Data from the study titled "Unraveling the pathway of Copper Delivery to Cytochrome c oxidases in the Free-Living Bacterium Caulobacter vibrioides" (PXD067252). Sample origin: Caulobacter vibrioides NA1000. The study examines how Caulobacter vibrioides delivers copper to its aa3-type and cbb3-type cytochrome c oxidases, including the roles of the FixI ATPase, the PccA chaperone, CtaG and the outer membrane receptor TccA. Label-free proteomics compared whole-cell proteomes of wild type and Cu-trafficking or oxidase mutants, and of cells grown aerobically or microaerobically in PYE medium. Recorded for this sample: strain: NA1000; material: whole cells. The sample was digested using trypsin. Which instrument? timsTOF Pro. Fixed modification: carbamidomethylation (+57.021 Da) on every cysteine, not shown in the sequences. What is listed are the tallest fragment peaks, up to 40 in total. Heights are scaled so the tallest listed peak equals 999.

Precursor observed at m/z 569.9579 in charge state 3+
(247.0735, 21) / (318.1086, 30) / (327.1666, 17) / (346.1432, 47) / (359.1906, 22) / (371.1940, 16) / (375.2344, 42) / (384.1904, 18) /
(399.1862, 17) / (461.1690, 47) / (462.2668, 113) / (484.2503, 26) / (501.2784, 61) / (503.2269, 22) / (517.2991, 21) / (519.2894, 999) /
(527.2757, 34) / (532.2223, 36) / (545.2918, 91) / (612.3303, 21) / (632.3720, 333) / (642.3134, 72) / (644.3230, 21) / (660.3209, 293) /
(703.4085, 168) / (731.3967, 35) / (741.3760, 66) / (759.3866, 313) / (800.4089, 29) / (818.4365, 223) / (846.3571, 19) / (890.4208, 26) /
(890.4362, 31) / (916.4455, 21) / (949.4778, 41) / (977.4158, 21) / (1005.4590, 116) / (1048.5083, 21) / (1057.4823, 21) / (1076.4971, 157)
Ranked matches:
1. KTESVDVMDALGSSIR, probability 0.99
Elemental formula: C70H122N20O27S
Calculated mass: 1706.8509 Da
Share of listed intensity explained: 91%
Cleavages seen: 10 of 15
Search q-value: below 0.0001
Protein match: NADH-quinone oxidoreductase (nuoG, A0A0H3C8S6)
Measured neutral mass: 1706.852 Da
Stretches of unproven order: K1-E3, S4-V5, S14-R16
Peak identities:
ion	m/z
y5	519.2894
y6	632.3720
b7	759.3866
b6	660.3209
y8	818.4365
y7	703.4085
b10	1076.4971
b9	1005.4590
y4	462.2668
b5	545.2918
b6-H2O	642.3134
b7-H2O	741.3760
y5-H2O	501.2784
int. DVM	346.1432
int. DVMD	461.1690
y3	375.2344
y9	949.4778
a7	731.3967
b5-H2O	527.2757
b8	890.4362
b3	359.1906
b9^2+	503.2269
int. MD	247.0735
a5	517.2991
b7-H2O^2+	371.1940